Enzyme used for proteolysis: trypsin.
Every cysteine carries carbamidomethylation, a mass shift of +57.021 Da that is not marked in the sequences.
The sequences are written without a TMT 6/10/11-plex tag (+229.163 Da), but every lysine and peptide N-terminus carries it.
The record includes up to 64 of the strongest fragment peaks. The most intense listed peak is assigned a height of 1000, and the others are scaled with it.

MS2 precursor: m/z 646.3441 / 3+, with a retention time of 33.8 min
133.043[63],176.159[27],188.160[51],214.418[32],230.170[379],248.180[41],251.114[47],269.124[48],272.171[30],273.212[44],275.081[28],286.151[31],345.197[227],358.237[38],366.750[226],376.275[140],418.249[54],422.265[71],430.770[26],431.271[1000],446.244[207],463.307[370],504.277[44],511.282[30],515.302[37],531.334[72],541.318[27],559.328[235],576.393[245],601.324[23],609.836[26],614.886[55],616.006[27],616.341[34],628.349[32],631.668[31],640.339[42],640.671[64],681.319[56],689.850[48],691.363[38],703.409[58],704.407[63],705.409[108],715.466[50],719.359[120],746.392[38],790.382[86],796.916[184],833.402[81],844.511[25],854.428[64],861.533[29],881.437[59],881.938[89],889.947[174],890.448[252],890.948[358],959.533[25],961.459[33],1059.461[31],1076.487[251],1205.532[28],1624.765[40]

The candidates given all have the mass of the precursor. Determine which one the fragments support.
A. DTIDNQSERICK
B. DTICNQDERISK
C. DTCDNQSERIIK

B
How many b and y ions does each candidate match? 8 for A, 19 for B and 5 for C.

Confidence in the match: 0.99
Peak annotations: C(cam) immonium 133.043, intact tag 230.170, int. CN 275.081, int. ER 286.151, b1 345.197, y4-NH3(2+) 358.237, y4(2+) 366.750, y1 376.275, a2 418.249, y5-H2O(2+) 422.265, y5(2+) 431.271, b2 446.244, y2 463.307, a3 531.334, b3-H2O 541.318, b3 559.328, y3 576.393, y8-NH3(2+) 601.324, y8(2+) 609.836, p-H2O(3+) 640.339, p-NH3(3+) 640.671, b9(2+) 681.319, y9(2+) 689.850, a4 691.363, y4-NH3 715.466, b4 719.359, y10(2+) 746.392, y11(2+) 796.916, b5 833.402, y5-NH3 844.511, y5 861.533, y6-NH3 959.533, b6 961.459, b7-NH3 1059.461, b7 1076.487, b8 1205.532